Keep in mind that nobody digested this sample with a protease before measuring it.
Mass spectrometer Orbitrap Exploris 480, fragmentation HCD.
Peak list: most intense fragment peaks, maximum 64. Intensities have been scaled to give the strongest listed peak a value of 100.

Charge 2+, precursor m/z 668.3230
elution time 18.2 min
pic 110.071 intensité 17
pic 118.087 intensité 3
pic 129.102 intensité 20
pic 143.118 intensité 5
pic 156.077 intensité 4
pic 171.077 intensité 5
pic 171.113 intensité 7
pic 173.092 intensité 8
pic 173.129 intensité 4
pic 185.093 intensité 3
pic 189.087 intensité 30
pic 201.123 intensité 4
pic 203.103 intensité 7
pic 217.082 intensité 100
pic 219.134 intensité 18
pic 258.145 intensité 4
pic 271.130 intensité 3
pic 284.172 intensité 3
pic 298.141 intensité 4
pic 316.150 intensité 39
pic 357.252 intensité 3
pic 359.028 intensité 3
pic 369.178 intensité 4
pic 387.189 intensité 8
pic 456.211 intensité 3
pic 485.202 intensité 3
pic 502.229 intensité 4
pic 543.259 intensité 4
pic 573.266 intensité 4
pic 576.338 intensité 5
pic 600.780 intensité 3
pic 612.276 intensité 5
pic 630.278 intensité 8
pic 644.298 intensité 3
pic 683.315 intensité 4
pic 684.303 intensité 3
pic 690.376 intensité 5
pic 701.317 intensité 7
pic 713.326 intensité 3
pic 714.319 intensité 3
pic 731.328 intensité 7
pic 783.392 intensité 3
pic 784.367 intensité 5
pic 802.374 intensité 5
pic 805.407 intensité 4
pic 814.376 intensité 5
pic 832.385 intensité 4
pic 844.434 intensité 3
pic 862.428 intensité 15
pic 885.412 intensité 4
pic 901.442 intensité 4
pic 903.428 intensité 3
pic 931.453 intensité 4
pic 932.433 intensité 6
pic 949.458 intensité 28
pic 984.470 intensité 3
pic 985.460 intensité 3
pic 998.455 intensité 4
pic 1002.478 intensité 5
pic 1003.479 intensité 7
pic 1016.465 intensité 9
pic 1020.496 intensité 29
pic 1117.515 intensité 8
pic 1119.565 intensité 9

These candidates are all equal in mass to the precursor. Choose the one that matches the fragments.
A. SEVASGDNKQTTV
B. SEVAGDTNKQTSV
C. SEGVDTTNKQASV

Answer: A

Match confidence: high, 99%
Fragment annotation: 118.087 = y1, 219.134 = y2, 576.338 = y5, 690.376 = y6, 805.407 = y7, 862.428 = y8, 949.458 = y9, 1020.496 = y10, 1119.565 = y11, 217.082 = b2, 316.150 = b3, 387.189 = b4, 1016.465 = b10, 1117.515 = b11, 201.123 = y2-H2O, 931.453 = y9-H2O, 932.433 = y9-NH3, 1002.478 = y10-H2O, 1003.479 = y10-NH3, 298.141 = b3-H2O, 369.178 = b4-H2O, 456.211 = b5-H2O, 998.455 = b10-H2O, 600.780 = b12-H2O 2+, 189.087 = a2, 143.118 = internal VA-CO, 171.113 = internal VA, 185.093 = internal TT-H2O, 203.103 = internal TT, 258.145 = internal VAS